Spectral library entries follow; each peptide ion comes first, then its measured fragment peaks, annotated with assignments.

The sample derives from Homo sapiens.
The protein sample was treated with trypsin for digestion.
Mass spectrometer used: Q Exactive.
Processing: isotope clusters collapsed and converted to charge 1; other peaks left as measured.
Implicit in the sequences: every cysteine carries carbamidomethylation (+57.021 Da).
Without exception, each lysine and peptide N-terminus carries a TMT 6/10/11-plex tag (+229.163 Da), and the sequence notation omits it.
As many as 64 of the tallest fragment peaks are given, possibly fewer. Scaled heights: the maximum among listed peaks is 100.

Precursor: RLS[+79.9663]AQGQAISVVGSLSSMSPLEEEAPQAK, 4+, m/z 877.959
```
	2151.080 = 6 b19-H2O+
	2071.118 = 7 b19-H3PO4+
	2053.104 = 7
	1914.997 = 3
	1845.978 = 5
	1835.031 = 3
	1758.944 = 4 b15-H2O+
	1678.975 = 1 b15-H3PO4+
	1663.870 = 7 b14+
	1645.861 = 20
	1576.839 = 4 b13+
	1547.886 = 3
	1519.815 = 10 b12+
	1421.845 = 4 b12-H3PO4+
	1420.749 = 5 b11+
	1402.741 = 22 b11-H2O+
	1340.732 = 5 y10+
	1322.777 = 3 b11-H3PO4+
	1303.670 = 28 b10-H2O+
	1294.780 = 2
	1234.651 = 15 b9+
	1223.708 = 7 b10-H3PO4+
	1205.692 = 10
	1136.670 = 3 b9-H3PO4+
	1130.585 = 2 y8+
	1121.567 = 12 b8+
	1050.529 = 8 b7+
	1023.590 = 5 b8-H3PO4+
	1001.550 = 2 y7+
	967.005 = 4
	919.027 = 1
	909.013 = 3
	872.503 = 3 y6+
	783.451 = 2 b14-H3PO4++
	743.462 = 17 y5+
	696.883 = 2
	672.424 = 100 y4+
	671.420 = 2
	669.308 = 2 int(PLEEEA)
	661.346 = 3 b10++
	652.885 = 2
	598.272 = 3 int(PLEEE)
	580.261 = 1
	575.372 = 10 y3+
	568.376 = 4 b3-H3PO4+
	558.346 = 3 y3-NH3+
	476.779 = 2 b7-H3PO4++
	469.228 = 4 int(PLEE)
	447.313 = 21 y2+
	441.232 = 1
	376.276 = 15 y1+
	372.234 = 2 y5++
	370.124 = 1
	340.186 = 5 int(PLE)
	328.202 = 2 y4-NH3++
	259.092 = 3 int(EE)
	230.170 = 5 whole tag
	226.119 = 4 int(PQ)
	211.144 = 4 int(PL)
	204.087 = 1
	198.124 = 1 int(PQ-CO)
	183.149 = 6 int(PL-CO)
	138.055 = 3
	115.087 = 1
```
Confidence: 0.99

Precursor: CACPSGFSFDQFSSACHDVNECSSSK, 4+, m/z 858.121
```
	2290.912 = 7 b18+
	1943.837 = 5 y15+
	1796.773 = 10 y14+
	1486.625 = 5 b11+
	1391.641 = 12 y10+
	1358.566 = 9 b10+
	1254.583 = 13 y9+
	1147.452 = 2
	1139.556 = 8 y8+
	1096.475 = 19 b8+
	1078.465 = 19 b8-H2O+
	1040.487 = 21 y7+
	1027.447 = 4 y16-H2O++
	1009.442 = 28 b7+
	981.448 = 16 a7+
	926.445 = 12 y6+
	916.321 = 3
	908.437 = 4 y6-H2O+
	862.373 = 60 b6+
	855.374 = 2 y13++
	844.362 = 11 b6-H2O+
	805.352 = 22 b5+
	805.292 = 3
	797.402 = 21 y5+
	777.358 = 7 a5+
	757.290 = 4
	738.309 = 4
	670.261 = 3
	658.223 = 7
	637.371 = 40 y4+
	621.268 = 100 b3+
	593.274 = 19 a3+
	571.191 = 7
	550.339 = 31 y3+
	530.258 = 10
	515.204 = 2
	484.159 = 2 int(ACHD)
	478.264 = 5
	466.203 = 2 int(HDVN)
	463.308 = 34 y2+
	461.238 = 18 b2+
	433.242 = 4 a2+
	413.124 = 8 int(CHD)
	394.174 = 6
	391.160 = 5 int(FDQ)
	390.201 = 18 b1+
	376.275 = 20 y1+
	362.205 = 3 a1+
	350.134 = 6 int(SFD)
	298.096 = 4 int(CH)
	292.129 = 3 int(SGF)
	274.118 = 3 int(SGF-H2O)
	263.102 = 4 int(FD)
	253.093 = 9 int(HD)
	244.093 = 9 int(DQ)
	235.108 = 11 int(FS)
	230.170 = 18 whole tag
	217.097 = 3 int(FS-H2O)
	207.113 = 14 int(FS-CO)
	167.081 = 6
	157.097 = 3
	133.043 = 7 Imm-C(cam)
	120.081 = 47 Imm-F
	110.072 = 7 Imm-H
```
Confidence: 0.99

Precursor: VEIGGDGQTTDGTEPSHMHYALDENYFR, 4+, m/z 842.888
```
	2067.906 = 17
	1891.859 = 4
	1779.790 = 76 y14+
	1596.716 = 9
	1458.648 = 51 y11+
	1364.678 = 9
	1327.609 = 71 y10+
	1218.624 = 5
	1192.543 = 4
	1190.548 = 61 y9+
	1161.599 = 6
	1142.495 = 7
	1091.968 = 7
	1033.955 = 17 y17++
	1027.485 = 59 y8+
	1015.541 = 9
	985.518 = 39 b8+
	957.522 = 10 a8+
	956.451 = 13 y7+
	946.920 = 5
	896.500 = 9
	895.499 = 5
	874.484 = 11
	857.457 = 52 b7+
	800.435 = 100 b6+
	798.354 = 6 y12++
	728.335 = 60 y5+
	724.290 = 6
	712.309 = 4
	685.408 = 31 b5+
	628.386 = 54 b4+
	610.378 = 5 b4-H2O+
	599.292 = 22 y4+
	571.366 = 61 b3+
	543.370 = 10 a3+
	485.250 = 4 y3+
	458.281 = 80 b2+
	433.298 = 10
	430.286 = 10 a2+
	428.739 = 4
	366.140 = 13
	329.239 = 16 b1+
	322.151 = 8 int(PSH)
	301.243 = 4 a1+
	292.102 = 4
	274.092 = 37
	269.106 = 17 int(HM)
	230.170 = 21 whole tag
	230.077 = 16 int(GGD)
	229.093 = 6
	204.087 = 54
	197.044 = 10
	186.087 = 4 int(GQ)
	186.076 = 19
	185.092 = 11 int(PS)
	179.034 = 4
	175.119 = 11 y1+
	173.056 = 8 int(GD)
	168.066 = 47
	167.034 = 11
	144.066 = 10
	138.055 = 80
	121.029 = 13
	110.072 = 20 Imm-H
```
Confidence: 0.99

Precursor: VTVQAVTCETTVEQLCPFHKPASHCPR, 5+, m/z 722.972
```
	2523.233 = 2 y19+
	2506.230 = 1
	2394.195 = 3 y18+
	2294.144 = 2
	2192.098 = 5 y16+
	2093.032 = 14 y15+
	2075.020 = 5 y15-H2O+
	1963.987 = 5 y14+
	1946.967 = 7 y14-NH3+
	1835.932 = 9 y13+
	1722.847 = 15 y12+
	1705.817 = 2 y12-NH3+
	1562.816 = 31 y11+
	1465.763 = 2 y10+
	1444.892 = 100
	1426.870 = 1
	1405.695 = 1
	1318.696 = 6
	1290.776 = 2
	1286.765 = 7
	1181.637 = 8 y8+
	1147.078 = 2 y17++
	1101.646 = 3
	1002.574 = 3
	928.564 = 5 b7+
	899.472 = 1
	874.519 = 3
	827.517 = 7 b6+
	824.380 = 23 y7+
	761.434 = 4
	739.443 = 1 int(PFHK)
	728.448 = 37 b5+
	700.450 = 1 a5+
	683.462 = 2
	657.411 = 32 b4+
	629.416 = 2 a4+
	570.381 = 3
	546.380 = 3
	529.353 = 16 b3+
	511.344 = 2 b3-H2O+
	501.358 = 2 a3+
	474.165 = 2
	442.321 = 3
	432.201 = 1 y3+
	430.285 = 8 b2+
	412.274 = 1 b2-H2O+
	391.127 = 3 int(TCE)
	376.275 = 3
	373.116 = 1 int(TCE-H2O)
	357.175 = 1 int(VEQ)
	343.253 = 3
	329.237 = 3 b1+
	314.134 = 1
	301.243 = 1 a1+
	290.080 = 3 int(CE)
	284.159 = 1
	262.085 = 6 int(TC)
	258.107 = 2 int(EQ)
	230.170 = 9 whole tag
	201.123 = 3 int(TV)
	185.092 = 1
	173.128 = 2 int(TV-CO)
	133.043 = 2 Imm-C(cam)
	119.081 = 3
```
Confidence: 0.99